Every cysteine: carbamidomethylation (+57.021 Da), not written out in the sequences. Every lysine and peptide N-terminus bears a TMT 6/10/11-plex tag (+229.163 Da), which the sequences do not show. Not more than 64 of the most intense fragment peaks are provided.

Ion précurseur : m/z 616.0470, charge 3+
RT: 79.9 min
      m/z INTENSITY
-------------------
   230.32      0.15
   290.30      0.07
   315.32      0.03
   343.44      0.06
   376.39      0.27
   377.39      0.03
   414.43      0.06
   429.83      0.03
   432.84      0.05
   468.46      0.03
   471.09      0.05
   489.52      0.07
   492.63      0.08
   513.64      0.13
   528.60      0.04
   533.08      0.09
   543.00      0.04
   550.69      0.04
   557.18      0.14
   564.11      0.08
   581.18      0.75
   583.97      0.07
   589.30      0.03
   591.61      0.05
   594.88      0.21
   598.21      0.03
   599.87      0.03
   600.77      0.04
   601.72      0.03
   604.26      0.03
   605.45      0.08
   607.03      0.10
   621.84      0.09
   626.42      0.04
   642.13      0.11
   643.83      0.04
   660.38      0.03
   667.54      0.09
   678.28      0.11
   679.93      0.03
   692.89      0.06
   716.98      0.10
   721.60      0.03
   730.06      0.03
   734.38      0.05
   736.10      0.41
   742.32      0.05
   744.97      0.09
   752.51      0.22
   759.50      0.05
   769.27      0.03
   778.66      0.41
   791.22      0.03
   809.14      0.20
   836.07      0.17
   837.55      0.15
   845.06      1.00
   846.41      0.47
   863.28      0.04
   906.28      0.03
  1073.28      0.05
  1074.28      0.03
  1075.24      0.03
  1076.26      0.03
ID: LAVLKEENDK
How sure: very strong
Alternatives: none found
PTMs: only the fixed ones | Molecular formula: C74[13C]12H147N16[15N]3O24 | Theoretical neutral mass: 1845.1180 Da | Precursor error: +0.6 ppm | Explained intensity: 27% | Bonds covered: 9 of 9 | Protein: Tyrosine-protein kinase BAZ1B (BAZ1B, Q9UIG0) | Position in protein: 781-790 | Organism: Homo sapiens | Observed mass: 1845.119 Da | Order taken from the database: none
Ion assignments:
  315.32 a1
  343.44 b1
  376.39 y1
  377.39 y1 M+1
  414.43 b2
  492.63 b5++
  513.64 b3
  557.18 b6++
  605.45 y3
  621.84 b7++
  626.42 b4
  667.54 y7++
  678.28 b8++
  716.98 y8++
  734.38 y4
  736.10 b9++
  752.51 y9++

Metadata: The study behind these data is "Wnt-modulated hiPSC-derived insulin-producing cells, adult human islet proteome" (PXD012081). Source species: Homo sapiens. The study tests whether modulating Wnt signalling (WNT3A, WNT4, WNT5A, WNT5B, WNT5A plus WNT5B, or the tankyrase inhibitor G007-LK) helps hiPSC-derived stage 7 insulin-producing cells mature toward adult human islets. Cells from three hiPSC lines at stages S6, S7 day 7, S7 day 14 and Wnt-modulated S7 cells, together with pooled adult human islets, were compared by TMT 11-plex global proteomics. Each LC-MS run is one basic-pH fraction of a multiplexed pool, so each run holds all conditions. Experimental condition: run type: fraction series; material: hiPSC-derived pancreatic endocrine cells and adult pancreatic islets (mixed in TMT pool); extract: basic pH reversed-phase peptide fraction. Proteins were cut into peptides with trypsin. Setup: Orbitrap Fusion, CID. Fragments were measured at unit resolution, so match them within 0.5 m/z.